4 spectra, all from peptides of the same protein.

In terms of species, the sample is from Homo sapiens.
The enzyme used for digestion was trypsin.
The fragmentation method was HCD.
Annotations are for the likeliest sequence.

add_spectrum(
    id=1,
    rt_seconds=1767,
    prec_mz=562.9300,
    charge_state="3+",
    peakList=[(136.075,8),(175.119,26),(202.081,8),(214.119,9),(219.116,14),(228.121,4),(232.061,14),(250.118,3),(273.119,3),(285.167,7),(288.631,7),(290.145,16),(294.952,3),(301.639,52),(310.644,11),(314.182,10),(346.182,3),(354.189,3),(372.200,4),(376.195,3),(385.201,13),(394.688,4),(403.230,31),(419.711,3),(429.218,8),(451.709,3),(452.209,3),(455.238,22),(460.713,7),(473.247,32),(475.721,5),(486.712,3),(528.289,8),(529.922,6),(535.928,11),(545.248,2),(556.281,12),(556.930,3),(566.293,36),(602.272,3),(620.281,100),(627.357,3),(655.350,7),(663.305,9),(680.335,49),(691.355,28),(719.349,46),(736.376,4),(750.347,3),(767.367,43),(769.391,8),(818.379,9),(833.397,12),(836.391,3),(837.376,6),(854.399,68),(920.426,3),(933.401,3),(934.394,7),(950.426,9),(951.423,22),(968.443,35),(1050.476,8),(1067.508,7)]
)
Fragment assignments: y1 +R 175.119, y2 +D 290.145, y3 +L 403.230, y4 +Y 566.293, y5 +N 680.335, y6 +S 767.367, y7 +S 854.399, y8 +N 968.443, y9 +V 1067.508, b2 +RQ 285.167, b3 +S 372.200, b4 +T 473.247, b5 +M(+15.99) 620.281, b5++ 310.644, b6 +V 719.349, b7 +N 833.397, b8 +S 920.426, b8++ 460.713, y2-NH3 273.119, y5-NH3 663.305, y6-NH3 750.347, y7-H2O 836.391, y7-NH3 837.376, y8-H2O 950.426, y8-NH3 951.423, y8-H2O++ 475.721, y9-NH3 1050.476, b3-H2O 354.189, b4-H2O 455.238, b4-H2O++ 228.121, b5-CH4SO 556.281, b5-H2O 602.272, b5-H2O++ 301.639, b6-CH4SO 655.350, b7-CH4SO 769.391, b8-H2O++ 451.709, a6 691.355, precursor-H2O+++ 556.930, internal NS 202.081, internal VN 214.119, immonium Y 136.075
Hits:
#1 RQSTM(+15.99)VNSSNYLDR [90%]

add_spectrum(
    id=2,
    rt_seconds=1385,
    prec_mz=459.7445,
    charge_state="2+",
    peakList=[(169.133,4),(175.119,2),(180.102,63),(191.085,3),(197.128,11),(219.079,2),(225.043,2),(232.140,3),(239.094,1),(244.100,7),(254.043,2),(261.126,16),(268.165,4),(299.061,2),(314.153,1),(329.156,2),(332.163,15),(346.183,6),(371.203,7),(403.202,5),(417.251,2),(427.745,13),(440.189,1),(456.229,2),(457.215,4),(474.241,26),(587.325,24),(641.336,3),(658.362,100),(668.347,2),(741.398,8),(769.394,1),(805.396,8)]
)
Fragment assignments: y1 +R 175.119, y2 +G 232.140, y3 +N 346.183, y4 +Q 474.241, y5 +I 587.325, y6 +A 658.362, y7 +M(+15.99) 805.396, y7++ 403.202, b2 +LM(+15.99) 261.126, b3 +A 332.163, y3-NH3 329.156, y4-H2O 456.229, y4-NH3 457.215, y6-NH3 641.336, y7-CH4SO 741.398, y7-CH4SO++ 371.203, b2-CH4SO 197.128, b3-CH4SO 268.165, b3-H2O 314.153, precursor-CH4SO++ 427.745, internal M(+15.99)A-CO 191.085, internal M(+15.99)A 219.079
Hits:
#1 LM(+15.99)AIQNGR [99%]

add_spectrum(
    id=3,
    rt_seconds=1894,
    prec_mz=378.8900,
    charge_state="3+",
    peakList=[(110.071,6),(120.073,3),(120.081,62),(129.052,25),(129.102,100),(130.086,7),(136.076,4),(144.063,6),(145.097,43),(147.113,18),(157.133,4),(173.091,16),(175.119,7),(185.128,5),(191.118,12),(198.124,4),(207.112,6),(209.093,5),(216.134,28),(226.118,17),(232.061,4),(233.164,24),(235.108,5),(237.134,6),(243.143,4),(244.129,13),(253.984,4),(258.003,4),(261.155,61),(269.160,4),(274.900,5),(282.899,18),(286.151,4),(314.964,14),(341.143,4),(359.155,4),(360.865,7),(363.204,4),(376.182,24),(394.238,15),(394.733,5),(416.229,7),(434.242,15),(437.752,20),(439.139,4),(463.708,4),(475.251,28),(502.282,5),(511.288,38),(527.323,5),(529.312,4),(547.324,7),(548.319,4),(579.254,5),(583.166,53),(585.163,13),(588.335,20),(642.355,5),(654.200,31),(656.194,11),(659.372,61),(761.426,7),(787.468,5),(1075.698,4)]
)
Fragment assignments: y1 +K 147.113, y3 +DN 376.182, y4 +V 475.251, y5 +I 588.335, y6 +A 659.372, y7 +K 787.468, y7++ 394.238, y9++ +FS 511.288, b5 547.324, b8++ +IVD 437.752, y1-H2O 129.102, y1-NH3 130.086, y2-H2O 243.143, y2-NH3 244.129, y3-NH3 359.155, y9-H2O++ 502.282, b5-H2O 529.312, a2 233.164, internal AI-CO 157.133, internal AI 185.128, internal SK-H2O 198.124, internal FS-CO 207.112, internal SK 216.134, internal FS 235.108, internal FSK 363.204, internal FSKA 434.242, immonium F 120.081
Hits:
#1 IFSKAIVDNK [99%]

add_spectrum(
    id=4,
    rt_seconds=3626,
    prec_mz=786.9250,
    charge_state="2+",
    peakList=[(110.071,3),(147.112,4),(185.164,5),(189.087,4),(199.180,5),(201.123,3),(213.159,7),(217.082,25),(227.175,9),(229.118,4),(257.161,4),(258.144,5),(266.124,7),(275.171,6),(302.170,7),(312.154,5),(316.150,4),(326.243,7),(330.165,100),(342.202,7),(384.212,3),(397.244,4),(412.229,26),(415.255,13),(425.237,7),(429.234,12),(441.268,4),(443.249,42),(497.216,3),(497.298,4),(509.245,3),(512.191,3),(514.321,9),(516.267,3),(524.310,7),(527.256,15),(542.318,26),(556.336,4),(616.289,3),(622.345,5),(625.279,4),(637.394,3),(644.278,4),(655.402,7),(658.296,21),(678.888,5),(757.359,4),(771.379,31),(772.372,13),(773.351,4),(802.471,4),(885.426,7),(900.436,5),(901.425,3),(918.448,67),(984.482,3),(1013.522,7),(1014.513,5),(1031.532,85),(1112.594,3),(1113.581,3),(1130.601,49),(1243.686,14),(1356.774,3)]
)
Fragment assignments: y1 +K 147.112, y2 +Q 275.171, y3 +H 412.229, y4 +D 527.256, y5 +M 658.296, y6 +L 771.379, y7 +F 918.448, y8 +L 1031.532, y8++ 516.267, y9 +V 1130.601, y10 +L 1243.686, y10++ 622.345, y11 +L 1356.774, y11++ 678.888, b2 +TD 217.082, b3 +L 330.165, b4 +L 443.249, b5 +V 542.318, b6 +L 655.402, b7 +F 802.471, y2-H2O 257.161, y2-NH3 258.144, y4-H2O 509.245, y7-H2O 900.436, y7-NH3 901.425, y8-H2O 1013.522, y8-NH3 1014.513, y9-H2O 1112.594, y9-NH3 1113.581, b3-H2O 312.154, b4-H2O 425.237, b5-H2O 524.310, b6-H2O 637.394, a2 189.087, a3 302.170, a4 415.255, a5 514.321, internal LV-CO 185.164, internal LL-CO 199.180, internal DL-CO 201.123, internal LV 213.159, internal LL 227.175, internal DL 229.118, internal HQ 266.124, internal LLV 326.243, internal DLL 342.202, internal DLLV 441.268, internal LMDH 497.216, internal MDHQ 512.191, immonium H 110.071
Hits:
#1 TDLLVLFLMDHQK [99%]

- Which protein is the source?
  DEP domain-containing protein 7 (DEPDC7, Q96QD5).

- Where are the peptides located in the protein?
  RQSTMVNSSNYLDR (238-251), IFSKAIVDNK (389-398), TDLLVLFLMDHQK (405-417), LMAIQNGR (434-441).

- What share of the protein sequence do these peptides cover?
  Sequence coverage: 45/511 residues, 9%.